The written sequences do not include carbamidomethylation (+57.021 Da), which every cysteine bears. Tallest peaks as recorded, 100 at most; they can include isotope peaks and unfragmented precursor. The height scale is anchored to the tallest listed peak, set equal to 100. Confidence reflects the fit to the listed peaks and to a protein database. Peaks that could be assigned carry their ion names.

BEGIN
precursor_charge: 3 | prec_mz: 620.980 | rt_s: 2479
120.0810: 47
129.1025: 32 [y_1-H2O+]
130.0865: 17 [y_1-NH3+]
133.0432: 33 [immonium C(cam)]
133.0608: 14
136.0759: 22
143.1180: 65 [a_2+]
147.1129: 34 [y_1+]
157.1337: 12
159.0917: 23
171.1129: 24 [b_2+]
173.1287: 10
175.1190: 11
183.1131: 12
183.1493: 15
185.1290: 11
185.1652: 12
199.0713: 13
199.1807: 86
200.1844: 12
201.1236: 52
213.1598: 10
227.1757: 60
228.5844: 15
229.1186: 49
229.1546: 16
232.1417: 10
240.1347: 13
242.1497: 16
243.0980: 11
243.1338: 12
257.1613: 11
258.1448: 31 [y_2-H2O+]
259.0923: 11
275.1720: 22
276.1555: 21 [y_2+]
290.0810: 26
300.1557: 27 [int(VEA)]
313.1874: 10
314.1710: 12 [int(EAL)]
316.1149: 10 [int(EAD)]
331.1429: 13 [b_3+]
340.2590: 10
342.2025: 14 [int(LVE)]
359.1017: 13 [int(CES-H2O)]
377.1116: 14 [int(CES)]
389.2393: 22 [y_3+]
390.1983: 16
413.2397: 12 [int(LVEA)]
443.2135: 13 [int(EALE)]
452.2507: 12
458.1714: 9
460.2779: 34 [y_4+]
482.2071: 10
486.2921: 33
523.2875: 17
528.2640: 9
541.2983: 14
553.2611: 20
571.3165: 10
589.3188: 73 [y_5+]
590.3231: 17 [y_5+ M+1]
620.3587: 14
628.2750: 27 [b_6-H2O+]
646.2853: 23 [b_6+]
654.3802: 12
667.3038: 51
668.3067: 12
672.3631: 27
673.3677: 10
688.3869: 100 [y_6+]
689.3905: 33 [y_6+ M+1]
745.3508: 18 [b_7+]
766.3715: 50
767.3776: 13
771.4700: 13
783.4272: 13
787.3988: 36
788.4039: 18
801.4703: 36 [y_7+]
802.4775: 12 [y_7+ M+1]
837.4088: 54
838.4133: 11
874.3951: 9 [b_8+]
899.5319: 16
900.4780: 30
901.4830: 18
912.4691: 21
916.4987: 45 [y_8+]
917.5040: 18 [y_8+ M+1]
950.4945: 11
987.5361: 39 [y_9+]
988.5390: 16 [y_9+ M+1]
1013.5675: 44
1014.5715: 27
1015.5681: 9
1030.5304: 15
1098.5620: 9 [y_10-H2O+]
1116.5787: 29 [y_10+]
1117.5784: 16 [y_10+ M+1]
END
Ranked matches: {"GLCESVVEADLVEALEK": "confident, 99%"}
Calculated monoisotopic mass: 1859.9186 Da
Matched intensity: 42%
Protein match: Heterogeneous nuclear ribonucleoprotein L-like (HNRNPLL, Q8WVV9)
Precursor neutral mass: 1859.918 Da
Order taken from the database: G1-L2, E4-V6

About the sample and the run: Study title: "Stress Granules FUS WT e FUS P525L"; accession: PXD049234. Source species: Homo sapiens. Sample conditions: material: stress granule immunoprecipitate; genotype: FUS P525L; treatment: anti-GFP pull-down (GFP-G3BP1); stress: sodium arsenite 0.5 mM. Digestion of the proteins employed trypsin. Run on Orbitrap Exploris 480, fragmented with HCD.